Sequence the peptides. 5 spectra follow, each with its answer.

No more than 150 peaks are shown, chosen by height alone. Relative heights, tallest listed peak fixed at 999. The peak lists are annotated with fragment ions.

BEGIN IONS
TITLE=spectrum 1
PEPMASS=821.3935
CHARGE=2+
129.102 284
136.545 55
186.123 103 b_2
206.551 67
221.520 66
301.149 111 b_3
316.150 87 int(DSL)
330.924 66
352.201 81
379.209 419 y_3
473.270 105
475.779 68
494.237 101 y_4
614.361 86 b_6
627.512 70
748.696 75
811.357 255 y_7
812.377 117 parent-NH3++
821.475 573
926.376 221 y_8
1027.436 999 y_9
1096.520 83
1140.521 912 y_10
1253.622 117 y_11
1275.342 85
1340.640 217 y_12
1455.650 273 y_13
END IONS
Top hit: GKDSLLTDESTDFGR via the M+1 peak [99%]
Modified residues: none; Bond coverage: 9 of 14; Organism: Trichoplusia ni

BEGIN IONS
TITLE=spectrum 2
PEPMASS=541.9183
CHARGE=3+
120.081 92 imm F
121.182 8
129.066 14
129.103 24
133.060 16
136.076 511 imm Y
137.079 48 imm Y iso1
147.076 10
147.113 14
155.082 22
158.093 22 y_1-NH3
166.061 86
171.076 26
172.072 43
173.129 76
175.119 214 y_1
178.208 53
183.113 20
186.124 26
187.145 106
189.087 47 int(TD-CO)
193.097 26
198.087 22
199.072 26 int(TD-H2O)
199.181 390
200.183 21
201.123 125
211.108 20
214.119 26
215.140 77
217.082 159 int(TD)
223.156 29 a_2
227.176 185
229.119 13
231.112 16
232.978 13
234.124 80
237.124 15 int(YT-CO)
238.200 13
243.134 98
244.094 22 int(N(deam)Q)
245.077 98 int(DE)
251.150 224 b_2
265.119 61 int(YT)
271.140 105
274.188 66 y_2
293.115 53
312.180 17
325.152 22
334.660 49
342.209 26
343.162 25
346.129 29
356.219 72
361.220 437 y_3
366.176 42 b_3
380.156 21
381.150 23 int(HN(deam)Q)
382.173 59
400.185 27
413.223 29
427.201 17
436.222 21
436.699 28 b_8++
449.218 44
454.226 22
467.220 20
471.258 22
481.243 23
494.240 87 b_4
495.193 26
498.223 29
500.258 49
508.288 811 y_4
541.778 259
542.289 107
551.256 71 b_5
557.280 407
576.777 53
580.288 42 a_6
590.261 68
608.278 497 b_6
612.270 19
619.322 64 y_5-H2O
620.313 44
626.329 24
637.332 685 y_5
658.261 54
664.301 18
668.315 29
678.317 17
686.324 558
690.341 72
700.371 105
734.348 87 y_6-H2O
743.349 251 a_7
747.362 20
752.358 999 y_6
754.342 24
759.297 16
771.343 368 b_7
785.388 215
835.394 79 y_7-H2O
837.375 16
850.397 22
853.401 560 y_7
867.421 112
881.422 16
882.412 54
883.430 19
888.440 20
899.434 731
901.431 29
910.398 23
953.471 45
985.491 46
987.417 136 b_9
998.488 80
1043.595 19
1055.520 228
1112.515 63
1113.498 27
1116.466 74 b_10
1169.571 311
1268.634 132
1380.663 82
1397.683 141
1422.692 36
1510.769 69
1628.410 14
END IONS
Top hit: IHN(deam)QGGYTDEFSVR [98%]
Modified residues: deamidation on N3; Bond coverage: 12 of 13

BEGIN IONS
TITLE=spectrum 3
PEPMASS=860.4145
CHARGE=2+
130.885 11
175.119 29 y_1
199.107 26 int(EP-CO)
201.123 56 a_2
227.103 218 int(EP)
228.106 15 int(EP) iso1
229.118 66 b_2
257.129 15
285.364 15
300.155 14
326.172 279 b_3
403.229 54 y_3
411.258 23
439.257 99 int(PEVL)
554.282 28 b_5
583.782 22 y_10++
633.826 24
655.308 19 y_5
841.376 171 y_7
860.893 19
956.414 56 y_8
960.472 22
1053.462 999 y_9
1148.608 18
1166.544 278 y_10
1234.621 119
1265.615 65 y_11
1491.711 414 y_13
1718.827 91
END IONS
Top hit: VEPEVLPDGEHDLDR [99%]
Modified residues: none; Bond coverage: 10 of 14; Peptide ends: one end was not made by the enzyme

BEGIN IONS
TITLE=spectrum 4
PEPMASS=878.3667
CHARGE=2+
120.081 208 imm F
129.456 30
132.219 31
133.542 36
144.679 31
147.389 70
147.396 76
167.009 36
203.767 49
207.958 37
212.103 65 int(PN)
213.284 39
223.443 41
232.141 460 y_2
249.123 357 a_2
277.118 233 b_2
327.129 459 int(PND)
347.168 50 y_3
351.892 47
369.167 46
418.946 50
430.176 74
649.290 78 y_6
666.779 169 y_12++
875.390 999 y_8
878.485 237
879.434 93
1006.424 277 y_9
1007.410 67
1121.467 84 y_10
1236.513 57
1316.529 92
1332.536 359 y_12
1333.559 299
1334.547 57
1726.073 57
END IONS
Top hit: EFFPNDMPESNTN(deam)GR [99%]
Modified residues: deamidation on N13; Bond coverage: 8 of 14

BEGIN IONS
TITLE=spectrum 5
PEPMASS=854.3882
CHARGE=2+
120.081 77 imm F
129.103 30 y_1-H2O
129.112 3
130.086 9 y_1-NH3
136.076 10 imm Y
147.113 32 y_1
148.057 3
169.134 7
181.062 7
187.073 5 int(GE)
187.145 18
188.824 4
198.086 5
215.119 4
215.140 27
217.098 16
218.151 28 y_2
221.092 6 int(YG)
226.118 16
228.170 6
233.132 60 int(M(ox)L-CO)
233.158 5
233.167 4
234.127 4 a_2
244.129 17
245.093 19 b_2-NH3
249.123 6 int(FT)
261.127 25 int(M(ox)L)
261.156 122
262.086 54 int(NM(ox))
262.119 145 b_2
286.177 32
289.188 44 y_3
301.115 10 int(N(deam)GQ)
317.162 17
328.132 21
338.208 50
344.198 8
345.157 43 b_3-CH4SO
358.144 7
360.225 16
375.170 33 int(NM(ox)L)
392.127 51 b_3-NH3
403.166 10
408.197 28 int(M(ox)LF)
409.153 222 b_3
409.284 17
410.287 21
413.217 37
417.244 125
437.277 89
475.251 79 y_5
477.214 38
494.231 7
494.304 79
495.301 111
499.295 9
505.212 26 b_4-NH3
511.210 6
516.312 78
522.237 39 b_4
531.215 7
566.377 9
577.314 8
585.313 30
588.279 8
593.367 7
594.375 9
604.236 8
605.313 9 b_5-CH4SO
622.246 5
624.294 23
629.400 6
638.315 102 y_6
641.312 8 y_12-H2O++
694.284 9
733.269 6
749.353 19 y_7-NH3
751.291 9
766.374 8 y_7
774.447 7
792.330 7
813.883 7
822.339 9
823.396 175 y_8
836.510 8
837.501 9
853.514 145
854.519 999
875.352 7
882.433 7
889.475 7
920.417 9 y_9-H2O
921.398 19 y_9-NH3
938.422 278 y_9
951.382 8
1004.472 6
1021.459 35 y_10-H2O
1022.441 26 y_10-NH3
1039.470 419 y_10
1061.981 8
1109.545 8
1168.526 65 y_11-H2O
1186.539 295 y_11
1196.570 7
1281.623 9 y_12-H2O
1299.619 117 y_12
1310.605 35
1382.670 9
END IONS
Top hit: FNM(ox)LFTN(deam)GQYGEAAK [99%]
Modified residues: oxidation on M3 and deamidation on N7; Bond coverage: 12 of 14

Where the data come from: The study covers Spodoptera frugiperda and Trichoplusia ni. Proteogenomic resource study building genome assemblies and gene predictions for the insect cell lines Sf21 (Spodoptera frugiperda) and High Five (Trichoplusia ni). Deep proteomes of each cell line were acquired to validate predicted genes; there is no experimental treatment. The peptides result from digestion with trypsin. The peak lists were processed by MaxQuant, which moves fragments of known charge to their 1+ m/z.